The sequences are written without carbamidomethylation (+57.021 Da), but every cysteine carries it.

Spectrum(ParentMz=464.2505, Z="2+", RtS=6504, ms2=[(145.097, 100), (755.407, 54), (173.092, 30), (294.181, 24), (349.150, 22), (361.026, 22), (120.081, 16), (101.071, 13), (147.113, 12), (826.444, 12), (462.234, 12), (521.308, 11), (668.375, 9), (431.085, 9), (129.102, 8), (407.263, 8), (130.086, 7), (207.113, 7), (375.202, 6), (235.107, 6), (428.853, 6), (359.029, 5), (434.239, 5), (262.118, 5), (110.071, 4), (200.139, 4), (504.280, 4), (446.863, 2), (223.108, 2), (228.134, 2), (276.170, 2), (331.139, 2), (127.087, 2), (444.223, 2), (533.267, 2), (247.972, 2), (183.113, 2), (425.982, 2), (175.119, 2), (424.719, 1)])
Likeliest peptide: TASFNLFK (prob. 99%)
Mods: none
Elemental formula: C44H66N10O12
Theoretical neutral mass: 926.4862 Da
Precursor mass error: +0.3 ppm
Backbone bonds with an ion: 7 of 7
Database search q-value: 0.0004
Labelled peaks:
mz,ion
145.097,a2
755.407,y6
173.092,b2
294.181,y2
349.150,internal SFN
120.081,immonium F
147.113,y1
826.444,y7
462.234,internal SFNL
521.308,y4
668.375,y5
129.102,y1-H2O
407.263,y3
130.086,y1-NH3
207.113,internal SF-CO
375.202,internal FNL
235.107,internal SF
262.118,internal FN
200.139,internal NL-CO
504.280,y4-NH3
228.134,internal NL
276.170,y2-H2O
331.139,internal SFN-H2O

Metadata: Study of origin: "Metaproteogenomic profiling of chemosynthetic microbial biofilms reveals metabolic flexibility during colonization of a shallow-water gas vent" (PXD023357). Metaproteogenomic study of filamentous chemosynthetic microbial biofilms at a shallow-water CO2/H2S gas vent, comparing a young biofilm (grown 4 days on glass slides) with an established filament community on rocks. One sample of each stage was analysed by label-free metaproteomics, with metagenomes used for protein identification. Conditions of this sample: organism: microbial mat metagenome (Epsilon- and Gammaproteobacteria); material: filamentous microbial biofilm; setting: shallow-water marine gas vent, about 3 m depth; extract: total protein, Laemmli buffer and urea, in-gel trypsin digest; method: label-free nanoLC-MS/MS, C18, Q Exactive HF, data-dependent acquisition. Digestion was done with trypsin.